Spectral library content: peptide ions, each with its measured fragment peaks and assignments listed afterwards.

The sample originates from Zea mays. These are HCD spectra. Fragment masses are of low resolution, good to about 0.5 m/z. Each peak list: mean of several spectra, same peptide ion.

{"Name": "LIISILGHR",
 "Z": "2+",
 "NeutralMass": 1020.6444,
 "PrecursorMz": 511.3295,
 "mass_to_charge": [120.3, 129.1, 130.0, 132.1, 136.1, 143.1, 147.1, 157.1, 159.1, 173.1, 175.1, 185.1, 187.1, 191.1, 199.2, 200.1, 201.2, 207.2, 219.1, 227.1, 228.1, 246.0, 274.1, 296.1, 349.2, 352.1, 369.2, 448.3, 472.3, 482.4, 563.3, 564.3, 635.3, 663.4, 682.5, 683.4, 697.5, 748.5, 795.6, 796.5],
 "abundance": [59, 39, 23, 23, 34, 20, 25, 27, 28, 19, 67, 31, 49, 21, 100, 32, 18, 24, 32, 53, 25, 42, 47, 18, 46, 18, 29, 43, 25, 25, 45, 23, 28, 20, 61, 26, 22, 26, 85, 21],
 "ann": ["", "", "", "", "", "", "", "y1-H2O", "", "", "y1", "", "", "", "a2", "", "", "", "", "b2", "", "", "", "", "", "y3-NH3", "y3", "", "", "y4", "", "", "b6-H2O", "", "y6", "y6 13C", "", "", "y7", "y7 13C"]}
Confidence in the match: secure

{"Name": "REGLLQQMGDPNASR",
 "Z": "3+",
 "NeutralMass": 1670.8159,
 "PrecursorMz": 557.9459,
 "mass_to_charge": [215.2, 225.3, 255.2, 257.2, 333.3, 338.3, 339.3, 349.3, 429.3, 456.4, 457.3, 527.3, 543.5, 544.4, 569.4, 570.4, 586.4, 670.5, 673.5, 698.5, 699.4, 710.5, 716.4, 752.6, 825.6, 826.5, 847.5, 976.5, 1128.6],
 "abundance": [3, 2, 3, 3, 3, 14, 5, 4, 2, 35, 7, 7, 3, 100, 40, 12, 8, 2, 6, 9, 2, 12, 32, 5, 25, 8, 17, 3, 4],
 "ann": ["", "", "", "", "y3", "", "", "b6++", "y4-H2O", "b4", "b4 13C", "y5-NH3", "y10-H2O++", "y5", "b5", "b5 13C", "", "b12++", "", "y7-H2O", "", "", "y7", "", "b7", "b7 13C", "y8", "", "b10"]}
Confidence in the match: secure

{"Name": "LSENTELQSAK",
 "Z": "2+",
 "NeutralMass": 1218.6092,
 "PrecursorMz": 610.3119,
 "mass_to_charge": [312.1, 338.1, 433.2, 546.2, 776.4, 873.3, 882.5, 890.4, 891.4, 1002.4, 1019.4, 1089.5, 1106.5, 1107.5],
 "abundance": [33, 32, 69, 83, 65, 31, 61, 98, 51, 48, 91, 49, 100, 58],
 "ann": ["b3-H2O", "y6++", "y4", "y5", "y7", "", "", "y8", "y8 13C", "b9", "y9", "y10-NH3", "y10", "y10 13C"]}
Confidence in the match: secure

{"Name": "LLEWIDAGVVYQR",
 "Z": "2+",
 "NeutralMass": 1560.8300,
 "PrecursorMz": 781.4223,
 "mass_to_charge": [129.3, 130.2, 136.0, 159.0, 175.1, 183.2, 187.1, 199.2, 200.1, 215.2, 219.2, 227.2, 228.3, 243.1, 270.2, 272.2, 288.3, 298.2, 303.2, 316.2, 356.2, 429.3, 466.3, 542.4, 565.4, 721.5, 722.6, 792.5, 793.5, 819.6, 907.6, 908.6, 1020.7, 1021.6, 1047.7, 1175.8, 1206.7, 1207.7, 1335.8, 1336.8],
 "abundance": [20, 10, 16, 22, 22, 13, 10, 45, 10, 11, 9, 42, 9, 9, 9, 13, 11, 12, 9, 14, 25, 11, 17, 17, 20, 40, 13, 44, 15, 9, 100, 28, 43, 20, 9, 18, 35, 16, 21, 10],
 "ann": ["", "", "", "imm. W", "y1", "", "", "a2", "", "", "", "b2", "", "", "", "", "", "", "y2", "", "b3", "", "y3", "b4", "y4", "y6", "y6 13C", "y7", "y7 13C", "", "y8", "y8 13C", "y9", "y9 13C", "", "", "y10", "y10 13C", "y11", "y11 13C"]}
Confidence in the match: secure